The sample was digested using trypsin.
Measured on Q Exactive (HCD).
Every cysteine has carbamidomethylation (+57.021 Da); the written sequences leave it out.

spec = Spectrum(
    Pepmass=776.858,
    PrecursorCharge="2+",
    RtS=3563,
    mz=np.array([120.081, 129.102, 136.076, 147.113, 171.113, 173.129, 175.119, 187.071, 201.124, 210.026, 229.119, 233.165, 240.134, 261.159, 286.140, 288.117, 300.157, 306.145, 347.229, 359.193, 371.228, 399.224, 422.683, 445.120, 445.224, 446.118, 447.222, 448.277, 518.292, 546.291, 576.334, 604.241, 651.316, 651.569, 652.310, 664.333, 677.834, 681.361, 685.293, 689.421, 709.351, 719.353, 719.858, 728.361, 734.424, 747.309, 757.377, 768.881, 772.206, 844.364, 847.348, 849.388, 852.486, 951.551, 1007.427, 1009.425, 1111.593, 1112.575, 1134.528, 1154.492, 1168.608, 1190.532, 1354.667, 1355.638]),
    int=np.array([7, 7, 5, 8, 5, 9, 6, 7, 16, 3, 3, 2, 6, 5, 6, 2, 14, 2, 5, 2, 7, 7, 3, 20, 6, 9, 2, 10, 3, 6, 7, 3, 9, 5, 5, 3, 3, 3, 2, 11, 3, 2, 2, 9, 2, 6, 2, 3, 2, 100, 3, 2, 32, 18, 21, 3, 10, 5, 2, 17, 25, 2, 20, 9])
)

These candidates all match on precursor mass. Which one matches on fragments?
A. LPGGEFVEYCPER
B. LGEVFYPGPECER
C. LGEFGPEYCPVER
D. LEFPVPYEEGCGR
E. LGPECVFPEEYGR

LGEVFYPGPECER, choice B. Compare the matched b and y ions: 1 for A, 11 for B, 4 for C, 1 for D and 2 for E.

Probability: 0.99
Peak labels:
844.364	y7
1007.427	y8
1154.492	y9
300.157	b3
399.224	b4
371.228	a4
120.081	imm F
286.140	internal GEV
175.119	y1
546.291	b5
747.309	y6
171.113	b2
136.076	imm Y
422.683	y7^2
709.351	b6
681.361	a6